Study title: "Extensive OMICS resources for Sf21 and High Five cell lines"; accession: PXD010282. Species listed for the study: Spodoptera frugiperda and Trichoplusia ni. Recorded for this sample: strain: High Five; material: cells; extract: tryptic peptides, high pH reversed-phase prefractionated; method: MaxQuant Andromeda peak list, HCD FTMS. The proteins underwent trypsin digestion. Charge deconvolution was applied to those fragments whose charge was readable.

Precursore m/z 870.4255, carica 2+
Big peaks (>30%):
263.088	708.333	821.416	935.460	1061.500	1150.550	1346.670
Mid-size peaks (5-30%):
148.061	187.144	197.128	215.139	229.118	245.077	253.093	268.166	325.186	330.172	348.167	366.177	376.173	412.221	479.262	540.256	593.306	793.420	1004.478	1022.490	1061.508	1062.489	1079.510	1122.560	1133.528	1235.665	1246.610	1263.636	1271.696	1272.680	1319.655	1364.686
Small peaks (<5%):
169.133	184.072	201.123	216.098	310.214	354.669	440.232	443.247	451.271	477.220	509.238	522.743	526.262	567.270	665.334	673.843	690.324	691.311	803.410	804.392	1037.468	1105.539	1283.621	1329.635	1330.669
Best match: HDLINDINSGALTIDE, 99%
Modified residues: none; Theoretical neutral mass: 1738.8374 Da; Precursor mass error: -0.5 ppm; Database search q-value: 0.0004; Observed mass: 1738.836 Da
Marked peaks:
- 148.06: y1
- 187.14: LT-CO internal
- 197.13: LT-H2O internal
- 201.12: DL-CO internal
- 215.14: LT internal
- 216.10: SGA internal
- 229.12: DL internal
- 245.08: y2-H2O
- 253.09: b2
- 263.09: y2
- 348.17: b3-H2O
- 366.18: b3
- 376.17: y3
- 477.22: y4
- 479.26: b4
- 540.26: b10++
- 567.27: b11-NH3++
- 593.31: b5
- 673.84: b13-H2O++
- 690.32: b6-H2O
- 691.31: b6-NH3
- 708.33: b6
- 793.42: a7
- 803.41: b7-H2O
- 804.39: b7-NH3
- 821.42: b7
- 935.46: b8
- 1004.48: b9-H2O
- 1022.49: b9
- 1061.50: b10-H2O
- 1062.49: b10-NH3
- 1079.51: b10
- 1122.56: a11
- 1133.53: b11-NH3
- 1150.55: b11
- 1246.61: b12-NH3
- 1263.64: b12
- 1346.67: b13-H2O
- 1364.69: b13